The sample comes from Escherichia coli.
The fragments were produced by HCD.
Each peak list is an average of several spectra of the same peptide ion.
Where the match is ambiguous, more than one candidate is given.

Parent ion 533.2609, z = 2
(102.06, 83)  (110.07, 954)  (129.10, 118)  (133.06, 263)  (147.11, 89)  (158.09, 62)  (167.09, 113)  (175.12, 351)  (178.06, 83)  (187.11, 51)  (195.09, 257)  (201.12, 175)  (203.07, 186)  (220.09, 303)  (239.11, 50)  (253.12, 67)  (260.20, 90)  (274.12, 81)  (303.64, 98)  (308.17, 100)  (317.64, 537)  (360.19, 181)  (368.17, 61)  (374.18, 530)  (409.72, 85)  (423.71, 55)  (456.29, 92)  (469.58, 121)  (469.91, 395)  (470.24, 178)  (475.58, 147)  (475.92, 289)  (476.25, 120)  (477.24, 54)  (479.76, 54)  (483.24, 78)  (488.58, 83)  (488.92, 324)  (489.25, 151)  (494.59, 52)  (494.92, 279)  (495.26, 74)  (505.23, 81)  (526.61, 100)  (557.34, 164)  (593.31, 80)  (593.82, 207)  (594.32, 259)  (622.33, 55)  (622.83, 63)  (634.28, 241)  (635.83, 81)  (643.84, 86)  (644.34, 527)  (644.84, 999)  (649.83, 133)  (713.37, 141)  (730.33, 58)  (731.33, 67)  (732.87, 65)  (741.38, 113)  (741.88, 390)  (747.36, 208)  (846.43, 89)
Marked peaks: y1 = 133.06, y2 = 220.09, b3 = 368.17, b4 = 505.23, b4++ = 253.12, b5 = 634.28, b5++ = 317.64, b6 = 747.36, b6++ = 374.18, b7 = 846.43, b7++ = 423.71, y2-NH3 = 203.07, a4 = 477.24, imm(E) = 102.06, imm(H) = 110.07
First choice: HMVHELVSN - 0.99
Modifications: none; Calculated monoisotopic mass: 1064.5073 Da; Explained intensity: 32%; Protein: Triosephosphate isomerase (tpiA, P0A858); Protein positions: 17-25; Taxon: Escherichia coli; Order not shown by the fragments: H1-V3